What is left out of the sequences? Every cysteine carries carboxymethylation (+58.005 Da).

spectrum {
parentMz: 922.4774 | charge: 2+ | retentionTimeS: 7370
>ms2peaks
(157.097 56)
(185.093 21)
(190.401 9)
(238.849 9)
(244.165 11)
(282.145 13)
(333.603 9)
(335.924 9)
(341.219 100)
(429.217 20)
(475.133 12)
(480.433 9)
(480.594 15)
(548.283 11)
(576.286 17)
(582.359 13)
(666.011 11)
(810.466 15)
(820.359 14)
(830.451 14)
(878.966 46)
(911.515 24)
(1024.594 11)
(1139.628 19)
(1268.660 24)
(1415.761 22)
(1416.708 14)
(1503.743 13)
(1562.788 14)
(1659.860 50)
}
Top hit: SPPFFEDLTLDLQPPK (prob. 0.99)
Monoisotopic mass: 1842.9404 Da; Mass error: -0.1 ppm; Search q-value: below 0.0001; Precursor neutral mass: 1842.940 Da
Assignments: y2 +PK = 244.165, y3 +P = 341.219, y5 +LQ = 582.359, y7 +LD = 810.466, y8 +T = 911.515, y9 +L = 1024.594, y10 +D = 1139.628, y11 +E = 1268.660, y12 +F = 1415.761, y13 +F = 1562.788, y14 +P = 1659.860, y14²⁺ = 830.451, y15²⁺ +P = 878.966, b2 +SP = 185.093, b3 +P = 282.145, b4 +F = 429.217, b5 +F = 576.286, b7 +ED = 820.359, b13 = 1503.743, a2 = 157.097, a5 = 548.283

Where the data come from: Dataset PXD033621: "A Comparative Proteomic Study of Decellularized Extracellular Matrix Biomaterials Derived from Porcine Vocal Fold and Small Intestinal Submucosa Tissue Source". The sample material stems from Sus scrofa. Experimental condition: material: vocal fold; treatment: native (not decellularized). The proteins had been digested by trypsin. Instrument | Orbitrap Fusion.